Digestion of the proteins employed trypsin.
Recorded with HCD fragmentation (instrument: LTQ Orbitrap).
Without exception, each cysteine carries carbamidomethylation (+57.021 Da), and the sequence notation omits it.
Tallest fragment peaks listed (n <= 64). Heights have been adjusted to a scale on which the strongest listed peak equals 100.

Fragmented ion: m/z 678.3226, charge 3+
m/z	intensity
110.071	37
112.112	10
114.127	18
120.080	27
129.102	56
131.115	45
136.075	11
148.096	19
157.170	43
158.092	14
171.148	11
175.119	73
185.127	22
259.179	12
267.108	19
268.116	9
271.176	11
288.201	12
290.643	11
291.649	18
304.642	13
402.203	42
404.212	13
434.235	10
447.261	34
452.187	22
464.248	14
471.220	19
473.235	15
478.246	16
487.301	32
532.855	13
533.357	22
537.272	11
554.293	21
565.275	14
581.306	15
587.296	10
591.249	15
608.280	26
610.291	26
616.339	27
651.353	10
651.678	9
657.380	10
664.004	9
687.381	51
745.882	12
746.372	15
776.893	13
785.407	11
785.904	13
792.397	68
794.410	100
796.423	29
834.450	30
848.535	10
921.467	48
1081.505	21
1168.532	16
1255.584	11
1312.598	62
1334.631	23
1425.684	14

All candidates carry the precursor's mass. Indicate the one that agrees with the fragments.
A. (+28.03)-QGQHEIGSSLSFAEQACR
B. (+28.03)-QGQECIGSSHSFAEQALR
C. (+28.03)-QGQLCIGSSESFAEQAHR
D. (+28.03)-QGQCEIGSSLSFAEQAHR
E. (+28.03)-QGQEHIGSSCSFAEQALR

E, peptide (+28.03)-QGQEHIGSSCSFAEQALR. Count the b and y ions that match: 8 for A, 8 for B, 3 for C, 2 for D and 15 for E.

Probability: 90%
Ions assigned: [(110.071, "imm H"), (120.080, "imm F"), (129.102, "a(1)"), (158.092, "y(1)-NH3"), (175.119, "y(1)"), (185.127, "internal-AL"), (267.108, "internal-EH"), (271.176, "y(2)-NH3"), (288.201, "y(2)"), (304.642, "b(5)++"), (452.187, "internal-GQEH"), (471.220, "b(4)"), (487.301, "y(4)"), (591.249, "b(5)-NH3"), (608.280, "b(5)"), (616.339, "y(5)"), (687.381, "y(6)"), (834.450, "y(7)"), (921.467, "y(8)"), (1081.505, "y(9)"), (1168.532, "y(10)"), (1255.584, "y(11)"), (1312.598, "y(12)"), (1425.684, "y(13)")]